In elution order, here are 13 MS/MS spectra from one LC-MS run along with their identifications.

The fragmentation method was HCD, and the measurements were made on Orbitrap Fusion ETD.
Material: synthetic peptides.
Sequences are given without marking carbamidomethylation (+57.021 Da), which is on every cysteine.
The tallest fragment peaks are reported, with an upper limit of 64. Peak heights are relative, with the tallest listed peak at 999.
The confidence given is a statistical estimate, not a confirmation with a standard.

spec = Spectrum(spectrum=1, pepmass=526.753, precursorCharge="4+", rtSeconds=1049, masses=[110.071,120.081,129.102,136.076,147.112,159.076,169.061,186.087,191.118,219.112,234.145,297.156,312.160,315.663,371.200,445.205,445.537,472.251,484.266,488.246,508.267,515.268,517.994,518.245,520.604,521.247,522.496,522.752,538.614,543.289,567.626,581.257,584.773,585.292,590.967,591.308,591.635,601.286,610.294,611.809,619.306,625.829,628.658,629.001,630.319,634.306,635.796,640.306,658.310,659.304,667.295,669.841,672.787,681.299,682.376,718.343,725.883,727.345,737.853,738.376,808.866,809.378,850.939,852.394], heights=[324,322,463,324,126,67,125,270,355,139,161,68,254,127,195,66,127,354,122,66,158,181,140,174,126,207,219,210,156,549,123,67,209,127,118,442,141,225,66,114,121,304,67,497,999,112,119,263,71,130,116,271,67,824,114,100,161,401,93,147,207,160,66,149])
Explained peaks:
110.071,imm. H
129.102,y1-H2O
136.076,imm. Y
147.112,y1
159.076,internal SA
169.061,b2-NH3
186.087,b2
234.145,y2
297.156,b3-NH3
315.663,y6++
371.200,y3
472.251,y4
488.246,b5
521.247,b14+++
522.496,precursor-NH3++++
522.752,precursor-NH3++++ M+1
543.289,y5
584.773,y10++
601.286,b11++
630.319,y6
640.306,y17+++
669.841,y12++
672.787,b12-NH3++
681.299,b12++
718.343,y13-H2O++
727.345,y13++
808.866,y14++
809.378,y14++ M+1
852.394,y15++
Possible peptides:
  GQKSSYN[Deamidated]GLHQCLSATHSK | probable, 95%
Theoretical neutral mass: 2102.9804 Da
Bond coverage: 14 of 18

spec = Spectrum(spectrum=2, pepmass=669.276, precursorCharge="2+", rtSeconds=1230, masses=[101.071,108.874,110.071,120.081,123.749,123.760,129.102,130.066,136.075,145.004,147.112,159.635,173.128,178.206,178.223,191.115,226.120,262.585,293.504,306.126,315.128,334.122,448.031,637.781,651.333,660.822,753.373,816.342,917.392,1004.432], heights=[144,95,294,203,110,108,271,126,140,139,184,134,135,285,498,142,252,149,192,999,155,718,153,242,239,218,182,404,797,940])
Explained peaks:
306.126,a2
334.122,b2
816.342,y8
917.392,y9
1004.432,y10
Possible peptides:
  M[Oxidation]WSTGPEARDGD | probable, 90%
Theoretical neutral mass: 1336.5354 Da
Bond coverage: 3 of 11
Peptide ends: one end was not made by the enzyme

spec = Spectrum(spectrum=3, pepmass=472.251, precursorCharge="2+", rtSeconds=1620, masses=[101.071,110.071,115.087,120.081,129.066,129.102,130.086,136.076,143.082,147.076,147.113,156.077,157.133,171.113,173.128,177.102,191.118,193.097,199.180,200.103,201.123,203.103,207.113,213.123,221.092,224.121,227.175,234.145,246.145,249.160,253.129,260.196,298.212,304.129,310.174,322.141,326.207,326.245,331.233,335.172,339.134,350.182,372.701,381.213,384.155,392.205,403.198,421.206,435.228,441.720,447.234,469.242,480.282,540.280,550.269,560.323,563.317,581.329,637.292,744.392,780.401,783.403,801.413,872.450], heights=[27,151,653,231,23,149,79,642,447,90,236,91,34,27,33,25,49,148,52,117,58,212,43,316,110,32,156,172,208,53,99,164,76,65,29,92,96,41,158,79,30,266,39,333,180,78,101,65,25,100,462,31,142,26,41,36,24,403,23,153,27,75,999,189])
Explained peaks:
101.071,internal AG-CO
115.087,a2
120.081,imm. F
129.066,internal AG
129.102,y1-H2O
130.086,y1-NH3
136.076,imm. Y
143.082,b2
147.113,y1
173.128,internal TV-CO
193.097,internal GY-CO
200.103,b3
201.123,internal TV
221.092,internal GY
234.145,y2
304.129,internal GYT-H2O
322.141,internal GYT
372.701,y6++
381.213,y3
392.205,y7-H2O++
421.206,internal GYTV
435.228,internal TVFS
480.282,y4
563.317,y5-H2O
581.329,y5
744.392,y6
783.403,y7-H2O
801.413,y7
872.450,y8
Possible peptides:
  AAGYTVFSK | probable, 90%
Theoretical neutral mass: 942.4811 Da
Bond coverage: 8 of 8
Peptide ends: one end was not made by the enzyme

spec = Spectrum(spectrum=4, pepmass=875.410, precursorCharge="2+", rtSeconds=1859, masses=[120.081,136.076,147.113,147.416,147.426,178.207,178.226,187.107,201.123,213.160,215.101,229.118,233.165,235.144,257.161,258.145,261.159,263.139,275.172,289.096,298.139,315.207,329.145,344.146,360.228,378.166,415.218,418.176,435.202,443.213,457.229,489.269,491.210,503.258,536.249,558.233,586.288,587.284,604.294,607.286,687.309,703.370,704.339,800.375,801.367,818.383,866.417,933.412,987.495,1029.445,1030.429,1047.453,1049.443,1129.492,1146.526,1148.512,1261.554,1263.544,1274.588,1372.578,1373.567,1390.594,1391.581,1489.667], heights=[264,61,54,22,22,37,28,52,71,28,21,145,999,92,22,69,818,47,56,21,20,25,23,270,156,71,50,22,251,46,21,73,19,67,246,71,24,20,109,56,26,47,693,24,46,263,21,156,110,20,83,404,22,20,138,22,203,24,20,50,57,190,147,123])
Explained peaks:
120.081,imm. F
147.113,y1
187.107,internal DV-CO
201.123,internal VE-CO
213.160,internal IV
215.101,internal DV
229.118,internal VE
233.165,a2
257.161,y2-H2O
258.145,y2-NH3
261.159,b2
275.172,y2
289.096,internal CQ
329.145,internal DVN
344.146,internal VED
360.228,b3
418.176,y3-NH3
435.202,y3
443.213,internal VEDV
457.229,internal IVED
489.269,b4
536.249,y4
558.233,internal PATCQ
586.288,b5-H2O
604.294,b5
607.286,y5
687.309,y6-NH3
703.370,b6
704.339,y6
800.375,b7-NH3
801.367,y7-NH3
818.383,y7
933.412,y8
1029.445,b9-NH3
1030.429,y9-NH3
1047.453,y9
1129.492,y10-NH3
1146.526,y10
1261.554,y11
1372.578,y12-H2O
1373.567,y12-NH3
1390.594,y12
1391.581,y12 M+1
1489.667,y13
Possible peptides:
  FIVEDVNDNPATCQK | confident, 99%
Theoretical neutral mass: 1748.8039 Da
Bond coverage: 13 of 14
Peptide ends: one end was not made by the enzyme

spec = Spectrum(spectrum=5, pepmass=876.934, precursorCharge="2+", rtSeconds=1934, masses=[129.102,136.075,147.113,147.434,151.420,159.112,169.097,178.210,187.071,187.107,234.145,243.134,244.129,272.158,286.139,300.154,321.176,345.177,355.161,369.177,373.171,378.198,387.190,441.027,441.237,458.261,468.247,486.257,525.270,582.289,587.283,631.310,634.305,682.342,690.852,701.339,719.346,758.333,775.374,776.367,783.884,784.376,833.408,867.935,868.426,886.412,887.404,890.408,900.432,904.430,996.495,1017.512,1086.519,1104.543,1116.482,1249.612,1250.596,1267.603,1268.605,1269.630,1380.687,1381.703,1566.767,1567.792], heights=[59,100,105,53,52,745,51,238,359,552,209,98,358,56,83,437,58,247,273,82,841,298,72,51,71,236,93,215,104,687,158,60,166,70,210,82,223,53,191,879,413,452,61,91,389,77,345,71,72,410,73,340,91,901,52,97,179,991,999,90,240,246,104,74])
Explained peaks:
129.102,y1-H2O
136.075,imm. Y
147.113,y1
159.112,a2
169.097,b2-H2O
187.071,internal GE
187.107,b2
234.145,y2
243.134,internal EI
244.129,b3
286.139,internal VGE
300.154,internal GEI
321.176,y3
345.177,a4
355.161,b4-H2O
373.171,b4
378.198,y4
458.261,a5
468.247,b5-H2O
486.257,b5
525.270,y5
582.289,y6
631.310,b6-H2O
634.305,y12++
682.342,y13-NH3++
690.852,y13++
701.339,y7-H2O
719.346,y7
775.374,y15-NH3++
776.367,y8
783.884,y15++
784.376,y15++ M+1
833.408,y16++
867.935,precursor-H2O++
868.426,precursor-NH3++
886.412,y9-H2O
887.404,y9-NH3
904.430,y9
1017.512,y10
1086.519,y11-H2O
1104.543,y11
1249.612,y12-H2O
1250.596,y12-NH3
1267.603,y12
1268.605,y12 M+1
1380.687,y13
1381.703,y13 M+1
1566.767,y15
1567.792,y15 M+1
Possible peptides:
  SVGEIYSLQGHGFGSSK | confident, 99%
Theoretical neutral mass: 1751.8479 Da
Bond coverage: 16 of 16
Peptide ends: one end was not made by the enzyme

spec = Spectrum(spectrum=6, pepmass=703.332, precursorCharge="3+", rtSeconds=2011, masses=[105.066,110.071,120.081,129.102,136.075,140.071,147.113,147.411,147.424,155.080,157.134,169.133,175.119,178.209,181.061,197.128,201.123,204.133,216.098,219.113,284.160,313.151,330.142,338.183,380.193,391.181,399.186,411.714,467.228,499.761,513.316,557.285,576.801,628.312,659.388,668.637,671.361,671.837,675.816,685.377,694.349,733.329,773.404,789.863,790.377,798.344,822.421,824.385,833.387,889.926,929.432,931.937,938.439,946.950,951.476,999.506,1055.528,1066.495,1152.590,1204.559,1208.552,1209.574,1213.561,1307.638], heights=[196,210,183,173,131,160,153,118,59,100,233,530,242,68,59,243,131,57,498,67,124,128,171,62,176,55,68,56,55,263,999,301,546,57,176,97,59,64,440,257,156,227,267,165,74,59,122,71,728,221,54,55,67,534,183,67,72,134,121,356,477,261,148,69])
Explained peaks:
110.071,imm. H
120.081,imm. F
175.119,y1
201.123,internal LS
216.098,b2
330.142,b3
411.714,y7++
467.228,y8-H2O++
513.316,y4
675.816,y11++
733.329,y12++
789.863,y13++
790.377,y13++ M+1
798.344,b14++
822.421,y7
824.385,y14-H2O++
833.387,y14++
889.926,y15++
938.439,y16-NH3++
946.950,y16++
951.476,y8
1066.495,y9
1213.561,y10
Possible peptides:
  SQNLSLDHFDEHGDPLQR | confident, 99%
Theoretical neutral mass: 2106.9719 Da
Bond coverage: 12 of 17
Peptide ends: one end was not made by the enzyme

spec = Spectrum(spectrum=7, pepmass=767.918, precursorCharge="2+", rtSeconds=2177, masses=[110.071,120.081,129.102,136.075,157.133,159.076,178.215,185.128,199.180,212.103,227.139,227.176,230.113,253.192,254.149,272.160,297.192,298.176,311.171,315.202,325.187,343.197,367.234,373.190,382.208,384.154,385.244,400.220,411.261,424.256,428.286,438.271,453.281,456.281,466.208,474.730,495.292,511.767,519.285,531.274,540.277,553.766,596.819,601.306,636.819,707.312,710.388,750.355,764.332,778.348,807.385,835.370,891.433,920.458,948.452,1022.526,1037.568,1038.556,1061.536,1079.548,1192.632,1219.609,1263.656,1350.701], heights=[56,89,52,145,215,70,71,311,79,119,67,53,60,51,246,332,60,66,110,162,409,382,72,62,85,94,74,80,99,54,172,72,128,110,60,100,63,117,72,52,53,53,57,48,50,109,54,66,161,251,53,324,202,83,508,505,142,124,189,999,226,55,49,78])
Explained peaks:
110.071,imm. H
157.133,a2
159.076,internal AS
185.128,b2
212.103,internal ASA-H2O
227.176,y2-H2O
230.113,internal ASA
254.149,b3-H2O
272.160,b3
315.202,a4
325.187,b4-H2O
343.197,b4
428.286,a5
438.271,b5-H2O
453.281,y4
456.281,b5
466.208,internal EQHA
495.292,b6-H2O
511.767,y9++
531.274,y10-H2O++
540.277,y10++
596.819,y11++
601.306,b12-H2O++
636.819,b13-H2O++
707.312,internal PSQEQH
710.388,y6
1022.526,y9
1061.536,y10-H2O
1079.548,y10
1192.632,y11
1219.609,b12
1350.701,y13
Possible peptides:
  LASALGPSQEQHAIL | confident, 99%
Theoretical neutral mass: 1533.8151 Da
Bond coverage: 8 of 14
Peptide ends: one end was not made by the enzyme

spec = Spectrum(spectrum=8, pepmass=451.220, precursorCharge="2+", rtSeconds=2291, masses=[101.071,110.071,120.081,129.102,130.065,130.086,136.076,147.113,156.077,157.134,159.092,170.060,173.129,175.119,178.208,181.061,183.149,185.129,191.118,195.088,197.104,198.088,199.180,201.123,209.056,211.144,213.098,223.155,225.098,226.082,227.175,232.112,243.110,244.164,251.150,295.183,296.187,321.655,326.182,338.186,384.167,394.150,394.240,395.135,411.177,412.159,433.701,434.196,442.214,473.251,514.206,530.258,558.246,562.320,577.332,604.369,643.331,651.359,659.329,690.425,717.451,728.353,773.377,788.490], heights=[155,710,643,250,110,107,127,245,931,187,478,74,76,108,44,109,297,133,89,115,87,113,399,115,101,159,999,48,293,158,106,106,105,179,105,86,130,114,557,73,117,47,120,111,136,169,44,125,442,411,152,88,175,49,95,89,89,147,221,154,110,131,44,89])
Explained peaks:
101.071,a1
110.071,imm. H
120.081,imm. F
156.077,y1
159.092,imm. W
195.088,y2-H2O
213.098,y2
225.098,b2-H2O
226.082,b2-NH3
243.110,b2
326.182,y3
411.177,b3-H2O
412.159,b3-NH3
442.214,precursor-H2O++
473.251,y4
558.246,b4-H2O
659.329,y5
728.353,b6-H2O
773.377,y6
Possible peptides:
  QNWFLGH | confident, 99%
Theoretical neutral mass: 900.4242 Da
Bond coverage: 6 of 6
Peptide ends: one end was not made by the enzyme

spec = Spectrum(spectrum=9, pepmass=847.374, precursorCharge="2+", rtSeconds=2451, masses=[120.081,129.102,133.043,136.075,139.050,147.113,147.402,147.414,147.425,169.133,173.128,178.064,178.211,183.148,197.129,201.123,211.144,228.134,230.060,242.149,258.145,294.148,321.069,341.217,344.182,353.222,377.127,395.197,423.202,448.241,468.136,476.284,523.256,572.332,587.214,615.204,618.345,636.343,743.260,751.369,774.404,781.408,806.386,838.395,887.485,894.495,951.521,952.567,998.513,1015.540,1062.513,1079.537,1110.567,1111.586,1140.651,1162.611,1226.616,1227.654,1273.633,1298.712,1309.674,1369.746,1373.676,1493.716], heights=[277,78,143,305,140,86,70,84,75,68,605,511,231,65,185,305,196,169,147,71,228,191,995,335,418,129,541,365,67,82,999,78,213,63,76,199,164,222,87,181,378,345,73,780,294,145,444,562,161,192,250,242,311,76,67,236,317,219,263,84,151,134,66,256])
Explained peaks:
120.081,imm. F
129.102,y1-H2O
133.043,a1
147.113,y1
294.148,y2
321.069,b2
395.197,y3
423.202,internal FFQ
468.136,b3
523.256,y4
572.332,y5-CH4SO
587.214,a4
615.204,b4
636.343,y5
743.260,b5
751.369,y6
774.404,y7-CH4SO
838.395,y7
887.485,y8-CH4SO
1015.540,y9-CH4SO
1062.513,y9-NH3
1079.537,y9
1162.611,y10-CH4SO
1226.616,y10
1309.674,y11-CH4SO
1373.676,y11
Possible peptides:
  CCFFQISDIQTM[Oxidation]K | confident, 99%
Theoretical neutral mass: 1692.7310 Da
Bond coverage: 11 of 12
Peptide ends: one end was not made by the enzyme

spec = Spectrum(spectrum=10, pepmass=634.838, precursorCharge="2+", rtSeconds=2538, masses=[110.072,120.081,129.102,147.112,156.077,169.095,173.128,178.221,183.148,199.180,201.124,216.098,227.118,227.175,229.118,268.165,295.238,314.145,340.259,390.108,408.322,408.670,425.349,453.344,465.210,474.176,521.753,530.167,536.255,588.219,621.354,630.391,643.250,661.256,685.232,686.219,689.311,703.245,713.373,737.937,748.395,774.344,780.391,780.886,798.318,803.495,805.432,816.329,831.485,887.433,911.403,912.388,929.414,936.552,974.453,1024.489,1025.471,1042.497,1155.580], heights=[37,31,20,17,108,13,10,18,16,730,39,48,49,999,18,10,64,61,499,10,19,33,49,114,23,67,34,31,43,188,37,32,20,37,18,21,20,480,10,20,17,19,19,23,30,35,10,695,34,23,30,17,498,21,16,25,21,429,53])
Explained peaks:
110.072,imm. H
156.077,y1
199.180,a2
201.124,internal ID-CO
227.175,b2
229.118,internal ID
314.145,y3
340.259,b3
390.108,internal DNC
408.670,y7++
425.349,a4
453.344,b4
465.210,y8++
474.176,y4
521.753,y9++
588.219,y5
685.232,y6-H2O
686.219,y6-NH3
703.245,y6
798.318,y7-H2O
816.329,y7
911.403,y8-H2O
912.388,y8-NH3
929.414,y8
1024.489,y9-H2O
1025.471,y9-NH3
1042.497,y9
1155.580,y10
Possible peptides:
  ILLLIDNCSAH | confident, 99%
Theoretical neutral mass: 1267.6595 Da
Bond coverage: 9 of 10
Peptide ends: one end was not made by the enzyme

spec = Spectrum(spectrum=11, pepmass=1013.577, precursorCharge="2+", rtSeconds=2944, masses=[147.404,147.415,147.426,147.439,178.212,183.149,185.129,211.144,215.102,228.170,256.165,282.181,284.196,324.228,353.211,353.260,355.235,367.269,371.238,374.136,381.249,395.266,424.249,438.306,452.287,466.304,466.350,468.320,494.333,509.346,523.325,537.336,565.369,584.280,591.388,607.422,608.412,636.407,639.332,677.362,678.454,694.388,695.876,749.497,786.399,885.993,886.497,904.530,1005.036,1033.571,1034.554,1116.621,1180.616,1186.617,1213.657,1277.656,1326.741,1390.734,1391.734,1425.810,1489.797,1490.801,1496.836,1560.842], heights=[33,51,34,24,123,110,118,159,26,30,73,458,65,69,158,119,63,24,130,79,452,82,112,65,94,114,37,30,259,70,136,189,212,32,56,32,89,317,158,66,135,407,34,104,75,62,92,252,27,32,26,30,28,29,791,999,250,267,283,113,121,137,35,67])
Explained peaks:
183.149,internal PL-CO
185.129,b2
211.144,internal PL
228.170,a3
256.165,b3
282.181,internal APL
284.196,internal LAV
353.211,b4
371.238,y3
374.136,internal PM[Oxidation]E
381.249,internal PLAV
438.306,a5
466.304,b5
494.333,internal PLAVL
509.346,a6
537.336,b6
584.280,internal PM[Oxidation]EPL
591.388,internal PLAVLP
608.412,a7
636.407,b7
639.332,y11++
677.362,y6-NH3
694.388,y6
695.876,y12++
749.497,b8
885.993,y16++
886.497,y16++ M+1
904.530,y8
1033.571,y9
1180.616,y10
1213.657,y11-CH4SO
1277.656,y11
1326.741,y12-CH4SO
1390.734,y12
1391.734,y12 M+1
1425.810,y13-CH4SO
1489.797,y13
1490.801,y13 M+1
1496.836,y14-CH4SO
1560.842,y14
Possible peptides:
  LAAPLAVLPM[Oxidation]EPLPPEPVR | confident, 99%
Theoretical neutral mass: 2025.1333 Da
Bond coverage: 12 of 18

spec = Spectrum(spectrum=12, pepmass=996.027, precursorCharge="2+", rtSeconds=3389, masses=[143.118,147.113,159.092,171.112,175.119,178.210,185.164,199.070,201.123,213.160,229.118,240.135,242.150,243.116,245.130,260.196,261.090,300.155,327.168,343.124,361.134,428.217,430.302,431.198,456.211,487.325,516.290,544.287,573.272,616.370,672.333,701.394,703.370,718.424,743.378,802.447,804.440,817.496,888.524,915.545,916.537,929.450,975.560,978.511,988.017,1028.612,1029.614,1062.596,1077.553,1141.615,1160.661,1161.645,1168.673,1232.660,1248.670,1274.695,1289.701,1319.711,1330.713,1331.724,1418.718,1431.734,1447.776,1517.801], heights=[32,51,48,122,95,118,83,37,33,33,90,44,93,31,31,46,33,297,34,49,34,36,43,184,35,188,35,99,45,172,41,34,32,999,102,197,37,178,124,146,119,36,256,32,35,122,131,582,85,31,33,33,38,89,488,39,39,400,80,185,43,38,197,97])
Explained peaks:
143.118,internal AV-CO
159.092,imm. W
171.112,internal AV
175.119,y1
201.123,a2
229.118,b2
242.150,internal LQ
261.090,internal EM
431.198,b4
516.290,a5
544.287,b5
672.333,b6
701.394,y6-NH3
718.424,y6
743.378,b7
817.496,y7
888.524,y8
929.450,b8
975.560,y9
1062.596,y10
1248.670,y11
1319.711,y12
1447.776,y13
Possible peptides:
  VEMALQAWSSAVPLSFVR | confident, 98%
Theoretical neutral mass: 1990.0346 Da
Bond coverage: 11 of 17
Peptide ends: one end was not made by the enzyme

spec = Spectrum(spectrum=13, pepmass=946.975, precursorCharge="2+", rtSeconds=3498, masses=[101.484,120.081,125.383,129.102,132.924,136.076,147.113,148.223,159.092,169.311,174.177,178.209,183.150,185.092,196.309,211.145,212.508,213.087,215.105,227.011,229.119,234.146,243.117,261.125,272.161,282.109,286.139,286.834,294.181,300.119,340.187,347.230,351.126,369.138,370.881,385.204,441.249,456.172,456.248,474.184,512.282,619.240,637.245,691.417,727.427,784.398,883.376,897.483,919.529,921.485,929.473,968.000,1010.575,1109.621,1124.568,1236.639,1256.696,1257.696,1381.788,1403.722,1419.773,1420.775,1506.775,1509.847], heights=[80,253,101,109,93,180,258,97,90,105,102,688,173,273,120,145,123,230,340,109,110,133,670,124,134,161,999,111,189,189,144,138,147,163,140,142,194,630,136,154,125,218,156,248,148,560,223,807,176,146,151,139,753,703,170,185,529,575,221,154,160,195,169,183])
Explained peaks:
120.081,imm. F
129.102,y1-H2O
136.076,imm. Y
147.113,y1
185.092,a2
213.087,b2
282.109,b3-H2O
294.181,y2
300.119,b3
369.138,b4-H2O
441.249,y3
456.172,b5-H2O
474.184,b5
512.282,y4
619.240,b6-H2O
637.245,b6
784.398,y7
883.376,b8
897.483,y8
1010.575,y9
1256.696,y11
1257.696,y11 M+1
1419.773,y12
1420.775,y12 M+1
Possible peptides:
  DPSSSYFVILNSAAFFK | confident, 99%
Theoretical neutral mass: 1891.9356 Da
Bond coverage: 11 of 16
Peptide ends: one end was not made by the enzyme